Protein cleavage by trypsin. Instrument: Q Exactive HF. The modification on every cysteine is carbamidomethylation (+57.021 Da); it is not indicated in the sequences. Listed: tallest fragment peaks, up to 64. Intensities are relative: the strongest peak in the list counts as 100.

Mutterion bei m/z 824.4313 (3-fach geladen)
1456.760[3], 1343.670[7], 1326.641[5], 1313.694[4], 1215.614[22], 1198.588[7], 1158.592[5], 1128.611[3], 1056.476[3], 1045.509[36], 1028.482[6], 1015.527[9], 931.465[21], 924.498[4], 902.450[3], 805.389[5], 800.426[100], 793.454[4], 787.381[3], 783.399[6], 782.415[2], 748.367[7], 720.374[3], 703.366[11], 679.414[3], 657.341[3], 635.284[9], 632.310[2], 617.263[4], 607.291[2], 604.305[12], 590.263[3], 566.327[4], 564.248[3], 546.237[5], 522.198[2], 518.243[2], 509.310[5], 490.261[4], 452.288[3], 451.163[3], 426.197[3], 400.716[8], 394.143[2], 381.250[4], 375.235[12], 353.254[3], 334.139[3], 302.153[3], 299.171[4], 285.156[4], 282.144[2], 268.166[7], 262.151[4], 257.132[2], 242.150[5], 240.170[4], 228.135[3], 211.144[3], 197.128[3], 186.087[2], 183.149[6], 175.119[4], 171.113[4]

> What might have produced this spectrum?
LGMFDAIGPILQGLNMPVNDLSR - 99%

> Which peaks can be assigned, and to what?
y(1) at 175.12; y(2) at 262.15; y(3) at 375.24; y(4) at 490.26; y(5) at 604.31; y(6) at 703.37; y(7) at 800.43; y(7)++ at 400.72; y(8) at 931.47; y(9) at 1045.51; y(10) at 1158.59; y(11) at 1215.61; y(12) at 1343.67; y(13) at 1456.76; b(2) at 171.11; b(3) at 302.15; b(5) at 564.25; b(6) at 635.28; b(7) at 748.37; b(8) at 805.39; b(9) at 902.45; b(10) at 1015.53; b(11) at 1128.61; b(13) at 1313.69; y(7)-H2O at 782.42; y(7)-NH3 at 783.40; y(9)-NH3 at 1028.48; y(11)-NH3 at 1198.59; y(12)-NH3 at 1326.64; y(13)-NH3++ at 720.37; b(5)-H2O at 546.24; b(8)-H2O at 787.38; a(6) at 607.29; int(PI-CO) at 183.15; int(QG) at 186.09; int(PV) at 197.13; int(PI) at 211.14; int(LN) at 228.14; int(LQ) at 242.15; int(IGP) at 268.17; int(GLN) at 285.16; int(LQG) at 299.17; int(FDA) at 334.14; int(IGPI) at 381.25; int(MFD) at 394.14; int(PVND) at 426.20; int(GMFD) at 451.16; int(PILQ) at 452.29; int(PILQG) at 509.31

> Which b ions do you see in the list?
b2, b3, b5, b6, b7, b8, b9, b10, b11 and b13.

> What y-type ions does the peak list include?
y1, y2, y3, y4, y5, y6, y7, y8, y9, y10, y11, y12 and y13.

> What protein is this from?
Phosphate acetyltransferase (pta, A0AAX1K515), residues 286 to 308.